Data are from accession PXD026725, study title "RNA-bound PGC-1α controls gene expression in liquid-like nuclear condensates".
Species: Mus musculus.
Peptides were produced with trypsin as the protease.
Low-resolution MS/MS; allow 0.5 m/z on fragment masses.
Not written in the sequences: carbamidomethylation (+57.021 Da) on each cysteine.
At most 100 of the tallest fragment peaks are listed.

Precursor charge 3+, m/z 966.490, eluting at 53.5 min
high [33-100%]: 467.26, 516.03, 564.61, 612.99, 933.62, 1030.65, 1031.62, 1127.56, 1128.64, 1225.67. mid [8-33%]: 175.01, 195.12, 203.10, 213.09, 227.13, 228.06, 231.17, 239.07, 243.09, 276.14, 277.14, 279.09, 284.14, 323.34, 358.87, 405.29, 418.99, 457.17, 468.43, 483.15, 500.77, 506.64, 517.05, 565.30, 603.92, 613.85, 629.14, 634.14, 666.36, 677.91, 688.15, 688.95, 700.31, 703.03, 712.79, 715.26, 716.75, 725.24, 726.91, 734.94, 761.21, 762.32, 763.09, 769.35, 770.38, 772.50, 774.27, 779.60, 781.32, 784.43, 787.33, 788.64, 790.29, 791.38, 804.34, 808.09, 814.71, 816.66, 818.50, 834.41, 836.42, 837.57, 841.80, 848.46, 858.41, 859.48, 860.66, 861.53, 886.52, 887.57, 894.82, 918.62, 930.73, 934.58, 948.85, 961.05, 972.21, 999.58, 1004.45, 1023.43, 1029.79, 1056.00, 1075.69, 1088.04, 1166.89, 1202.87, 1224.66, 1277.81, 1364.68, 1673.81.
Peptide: TEEDLSLPHPSAPEGLPPPPPKETFSK (confidence 90%)
Modifications: none | Elemental formula: C131H201N31O43 | Calculated mass: 2896.4495 Da | Share of listed intensity explained: 37% | Backbone bonds with an ion: 8 of 26 | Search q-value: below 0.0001 | Taxon: Mus musculus | Measured neutral mass: 2896.448 Da
Ion assignments:
- a2, 203.10
- b2-H2O, 213.09
- b2, 231.17
- b4-H2O, 457.17
- y8²⁺, 467.26
- y9²⁺, 516.03
- y16³⁺ or y10²⁺, 564.61
- b11²⁺, 603.92
- y11²⁺, 612.99
- b7-H2O, 770.38
- b15²⁺, 781.32
- y7, 836.42
- b16²⁺ or y16-H2O²⁺, 837.57
- y8, 933.62
- b9-H2O, 1004.45
- y9, 1030.65
- y10, 1127.56
- y10 isotope, 1128.64
- y11, 1224.66
- b16, 1673.81